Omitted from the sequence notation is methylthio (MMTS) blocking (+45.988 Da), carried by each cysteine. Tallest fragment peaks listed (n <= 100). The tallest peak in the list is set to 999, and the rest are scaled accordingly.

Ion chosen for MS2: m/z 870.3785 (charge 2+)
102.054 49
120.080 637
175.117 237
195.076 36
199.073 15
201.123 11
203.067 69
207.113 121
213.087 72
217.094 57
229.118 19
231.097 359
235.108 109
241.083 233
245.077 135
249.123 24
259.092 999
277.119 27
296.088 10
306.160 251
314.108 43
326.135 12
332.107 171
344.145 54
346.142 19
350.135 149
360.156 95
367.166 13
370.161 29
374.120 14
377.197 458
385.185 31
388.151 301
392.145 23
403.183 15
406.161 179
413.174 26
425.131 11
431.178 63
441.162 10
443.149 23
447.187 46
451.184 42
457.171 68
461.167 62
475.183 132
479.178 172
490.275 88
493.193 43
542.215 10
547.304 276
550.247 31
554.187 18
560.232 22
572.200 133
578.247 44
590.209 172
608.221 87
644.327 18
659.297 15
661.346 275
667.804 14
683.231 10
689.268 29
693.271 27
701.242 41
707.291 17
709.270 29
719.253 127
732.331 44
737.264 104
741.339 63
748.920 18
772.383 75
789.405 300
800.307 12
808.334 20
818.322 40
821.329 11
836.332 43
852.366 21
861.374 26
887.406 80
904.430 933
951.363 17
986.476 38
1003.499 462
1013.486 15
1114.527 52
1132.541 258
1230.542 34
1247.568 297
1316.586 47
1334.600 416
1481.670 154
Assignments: y1 +R = 175.117, y2 +M = 306.160, y3 +A = 377.197, y5 +GL = 547.304, y6 +N = 661.346, y7 +Q = 789.405, y8 +D = 904.430, y9 +V = 1003.499, y10 +E = 1132.541, y11 +D = 1247.568, y12 +S = 1334.600, y12²⁺ = 667.804, y13 +F = 1481.670, y13²⁺ = 741.339, b2 +EE = 259.092, b3 +F = 406.161, b4 +S = 493.193, b5 +D = 608.221, b6 +E = 737.264, b7 +V = 836.332, b8 +D = 951.363, y7-NH3 = 772.383, y8-NH3 = 887.406, y9-NH3 = 986.476, y10-H2O = 1114.527, y11-NH3 = 1230.542, y12-H2O = 1316.586, y12-NH3²⁺ = 659.297, y13-H2O²⁺ = 732.331, b2-H2O = 241.083, b3-H2O = 388.151, b4-H2O = 475.183, b5-H2O = 590.209, b6-H2O = 719.253, b7-H2O = 818.322, a1 = 102.054, a2 = 231.097, a6 = 709.270, a7 = 808.334, precursor-H2O²⁺ = 861.374, internal EV-CO = 201.123, internal SD = 203.067, internal FS-CO = 207.113, internal EV = 229.118, internal FS = 235.108, internal DE = 245.077, internal EF-CO = 249.123, internal EF = 277.119, internal DEV-H2O = 326.135, internal SDE = 332.107, internal DEV = 344.145, internal FSD = 350.135, internal SDEV = 431.178, internal EFSD = 479.178, F immonium = 120.080
Hits: {"EEFSDEVDQNGLAMR": "99%"}
Mods: none | Formula: C71H110N20O29S | Bonds covered: 12 of 14 | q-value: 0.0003 | Protein: protein disulfide-isomerase (HPBE_LOCUS18372, A0A183G8Y5) | Position in protein: 249-263 | Protein's organism: Heligmosomoides polygyrus

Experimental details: Sample source (organism): Heligmosomoides polygyrus bakeri. Conditions of this sample: material: excretory-secretory products; time: L4 stage (6 days post infection). The digesting enzyme was trypsin. Instrument of acquisition: LTQ Orbitrap Elite.